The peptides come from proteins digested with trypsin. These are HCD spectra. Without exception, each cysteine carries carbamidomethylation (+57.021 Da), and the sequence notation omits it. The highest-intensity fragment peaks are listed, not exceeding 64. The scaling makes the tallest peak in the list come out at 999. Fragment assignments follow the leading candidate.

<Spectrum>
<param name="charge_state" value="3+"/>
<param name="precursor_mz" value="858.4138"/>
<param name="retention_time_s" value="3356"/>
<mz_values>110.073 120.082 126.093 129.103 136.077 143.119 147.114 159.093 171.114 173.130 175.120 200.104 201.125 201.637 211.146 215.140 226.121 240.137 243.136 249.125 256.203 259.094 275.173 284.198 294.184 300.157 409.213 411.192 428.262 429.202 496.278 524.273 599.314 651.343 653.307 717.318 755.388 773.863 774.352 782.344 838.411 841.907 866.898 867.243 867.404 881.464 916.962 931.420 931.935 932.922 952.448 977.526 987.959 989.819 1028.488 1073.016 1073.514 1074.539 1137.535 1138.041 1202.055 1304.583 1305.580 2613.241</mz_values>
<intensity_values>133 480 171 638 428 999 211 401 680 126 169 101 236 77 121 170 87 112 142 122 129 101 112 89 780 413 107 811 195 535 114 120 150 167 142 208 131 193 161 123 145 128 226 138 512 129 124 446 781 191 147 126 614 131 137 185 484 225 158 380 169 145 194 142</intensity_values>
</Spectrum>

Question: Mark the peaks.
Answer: 147.11 = y1 | 294.18 = y2 | 409.21 = y3 | 651.34 = y5 | 952.45 = y8 | 1304.58 = y11 | 717.32 = y12^2 | 773.86 = y13^2 | 866.90 = y14^2 | 931.42 = y15^2 | 987.96 = y16^2 | 1073.02 = y17^2 | 1137.54 = y18^2 | 1202.06 = y19^2 | 171.11 = b2 | 300.16 = b3 | 429.20 = b4 | 599.31 = b5 | 129.10 = y1-H2O | 411.19 = b4-H2O | 143.12 = a2 | 215.14 = IE-CO internal | 243.14 = IE internal | 256.20 = K[+42.0106]I-CO internal | 259.09 = EE internal | 284.20 = K[+42.0106]I internal | 110.07 = Imm-H | 120.08 = Imm-F | 126.09 = Imm-K(ac)-NH3 | 159.09 = Imm-W | 1138.04 = y18^2+i | 1305.58 = y11+i

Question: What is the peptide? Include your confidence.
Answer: AVEEK[+42.0106]IEWLESHQDADIEDFK
Chance of being right: 0.99
Also possible: nothing close

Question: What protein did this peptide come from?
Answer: Endoplasmic reticulum chaperone BiP (HSPA5, P11021), residues 597 to 617.

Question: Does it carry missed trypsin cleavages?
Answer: Zero.

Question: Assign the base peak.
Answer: m/z 143.119 is assigned as a2, that is, the first 2 residues (AV), charge 1+, minus CO.

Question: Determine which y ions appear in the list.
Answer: y1, y2, y3, y5, y8, y11, y12, y13, y14, y15, y16, y17, y18 and y19.